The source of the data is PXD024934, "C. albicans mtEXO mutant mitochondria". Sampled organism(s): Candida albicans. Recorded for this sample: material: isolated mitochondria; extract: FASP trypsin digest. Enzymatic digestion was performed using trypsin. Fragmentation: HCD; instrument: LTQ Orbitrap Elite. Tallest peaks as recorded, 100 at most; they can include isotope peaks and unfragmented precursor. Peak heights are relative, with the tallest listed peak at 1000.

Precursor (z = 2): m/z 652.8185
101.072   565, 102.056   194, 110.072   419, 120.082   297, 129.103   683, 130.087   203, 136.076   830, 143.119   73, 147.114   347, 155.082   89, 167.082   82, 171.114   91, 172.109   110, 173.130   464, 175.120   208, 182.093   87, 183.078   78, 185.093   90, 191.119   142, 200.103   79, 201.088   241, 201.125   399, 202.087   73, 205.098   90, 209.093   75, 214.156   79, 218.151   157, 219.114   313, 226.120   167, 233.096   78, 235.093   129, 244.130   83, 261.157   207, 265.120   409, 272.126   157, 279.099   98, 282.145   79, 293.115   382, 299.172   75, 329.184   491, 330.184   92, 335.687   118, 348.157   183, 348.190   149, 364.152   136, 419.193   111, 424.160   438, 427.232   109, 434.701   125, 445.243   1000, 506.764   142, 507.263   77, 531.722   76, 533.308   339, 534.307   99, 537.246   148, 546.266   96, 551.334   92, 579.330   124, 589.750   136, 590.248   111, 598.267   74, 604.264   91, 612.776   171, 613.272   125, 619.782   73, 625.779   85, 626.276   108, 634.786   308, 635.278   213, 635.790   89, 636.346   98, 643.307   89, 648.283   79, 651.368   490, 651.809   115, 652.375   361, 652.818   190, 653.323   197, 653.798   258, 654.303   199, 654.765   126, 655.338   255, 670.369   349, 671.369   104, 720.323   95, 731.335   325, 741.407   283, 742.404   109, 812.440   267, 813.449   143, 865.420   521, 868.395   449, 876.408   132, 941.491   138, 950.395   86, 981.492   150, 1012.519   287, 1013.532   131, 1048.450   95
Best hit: YEAEAAHGTVTR
Est. probability: 99%
Modifications: none; Monoisotopic mass: 1303.6157 Da; Precursor error: +5.2 ppm; Intensity explained: 29%; Cleavages seen: 7 of 11; Organism: Candida albicans; Termini: one end was not made by the enzyme; Order taken from the database: Y1-E2, G8-T11
Fragment annotation:
136.076: Imm-Y
110.072: Imm-H
265.120: a2
293.115: b2
670.369: y6
533.308: y5
1012.519: y10
741.407: y7
812.440: y8
635.278: b6
175.120: y1
653.323: precursor++ isotope
102.056: Imm-E
652.818: precursor++
272.126: int(AEA)
813.449: y8 isotope
506.764: y10++
941.491: y9
364.152: b3
335.687: y6++
742.404: y7 isotope
671.369: y6 isotope
534.307: y5 isotope
507.263: y10++ isotope